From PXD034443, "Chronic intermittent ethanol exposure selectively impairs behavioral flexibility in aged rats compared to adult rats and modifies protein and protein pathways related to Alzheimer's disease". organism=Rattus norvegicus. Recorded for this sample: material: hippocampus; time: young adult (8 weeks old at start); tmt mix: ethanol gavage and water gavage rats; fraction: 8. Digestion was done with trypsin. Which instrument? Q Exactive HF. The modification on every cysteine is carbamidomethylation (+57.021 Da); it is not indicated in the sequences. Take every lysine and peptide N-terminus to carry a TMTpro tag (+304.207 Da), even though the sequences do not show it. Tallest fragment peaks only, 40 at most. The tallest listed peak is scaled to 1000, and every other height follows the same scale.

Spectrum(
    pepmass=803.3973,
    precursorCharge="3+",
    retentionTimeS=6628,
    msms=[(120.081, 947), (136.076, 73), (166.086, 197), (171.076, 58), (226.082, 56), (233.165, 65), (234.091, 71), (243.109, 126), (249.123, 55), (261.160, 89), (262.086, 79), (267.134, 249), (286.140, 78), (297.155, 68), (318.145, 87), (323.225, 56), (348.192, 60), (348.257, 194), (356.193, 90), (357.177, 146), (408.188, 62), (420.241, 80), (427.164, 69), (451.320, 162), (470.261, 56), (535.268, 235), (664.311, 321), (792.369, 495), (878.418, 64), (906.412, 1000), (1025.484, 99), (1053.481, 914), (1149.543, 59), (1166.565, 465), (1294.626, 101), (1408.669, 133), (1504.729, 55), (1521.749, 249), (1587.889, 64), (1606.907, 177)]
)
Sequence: DDEQNFIQNLSLFLCTF
Estimated probability: 0.99
Elemental formula: C102[13C]7H163N23[15N]2O34S
Theoretical neutral mass: 2407.1691 Da
Protein: Exportin-1 (Xpo1, Q80U96)
Protein's organism: Rattus norvegicus
Termini: one end was not made by the enzyme
Order not shown by the fragments: S11-L14
Fragment matches:
y1 +F	166.086
y2 +T	267.134
y3 +C	427.164
b1 +D	420.241
b2 +D	535.268
b3 +E	664.311
b4 +Q	792.369
b5 +N	906.412
b6 +F	1053.481
b7 +I	1166.565
b8 +Q	1294.626
b9 +N	1408.669
b10 +L	1521.749
y2-H2O	249.123
b7-NH3	1149.543
b10-NH3	1504.729
a5	878.418
a6	1025.484
internal FI-CO	233.165
internal CT-CO	234.091
internal QN	243.109
internal FI	261.160
internal CT	262.086
internal SLF	348.192
internal IQN	356.193
immonium F	120.081